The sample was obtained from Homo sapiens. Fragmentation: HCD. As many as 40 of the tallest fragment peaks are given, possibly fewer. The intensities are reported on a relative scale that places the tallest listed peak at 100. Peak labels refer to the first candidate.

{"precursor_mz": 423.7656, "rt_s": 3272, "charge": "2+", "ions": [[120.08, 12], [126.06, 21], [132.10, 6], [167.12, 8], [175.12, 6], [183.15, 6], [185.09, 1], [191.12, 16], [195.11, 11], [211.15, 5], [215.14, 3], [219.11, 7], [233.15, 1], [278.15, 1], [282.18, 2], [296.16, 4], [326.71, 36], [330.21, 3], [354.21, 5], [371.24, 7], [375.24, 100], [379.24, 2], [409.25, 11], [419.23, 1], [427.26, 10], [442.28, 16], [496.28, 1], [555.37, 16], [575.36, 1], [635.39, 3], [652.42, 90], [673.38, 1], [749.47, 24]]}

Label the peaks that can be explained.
[(167.12, "a2"), (175.12, "y1"), (183.15, "internal PL-28"), (195.11, "b2"), (211.15, "internal PL"), (282.18, "internal PLA"), (326.71, "y6^2"), (354.21, "y3-17"), (371.24, "y3"), (375.24, "y7^2"), (379.24, "internal PPLA"), (442.28, "y4"), (555.37, "y5"), (575.36, "internal PPLAPV"), (635.39, "y6-17"), (652.42, "y6"), (749.47, "y7")]

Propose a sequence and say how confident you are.
PPPLAPVR
Confidence: 99%

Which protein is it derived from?
cTAGE family member 15 (CTAGE15, A4D2H0), residues 695 to 702; it is shared, with other genes numbering 2.

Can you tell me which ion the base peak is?
The signal at m/z 375.24 corresponds to y7^2, namely the last 7 residues (PPLAPVR), charge 2+.

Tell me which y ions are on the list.
y1, y3, y4, y5, y6 and y7.

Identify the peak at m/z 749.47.
That peak, m/z 749.47, is y7: the last 7 residues (PPLAPVR), charge 1+.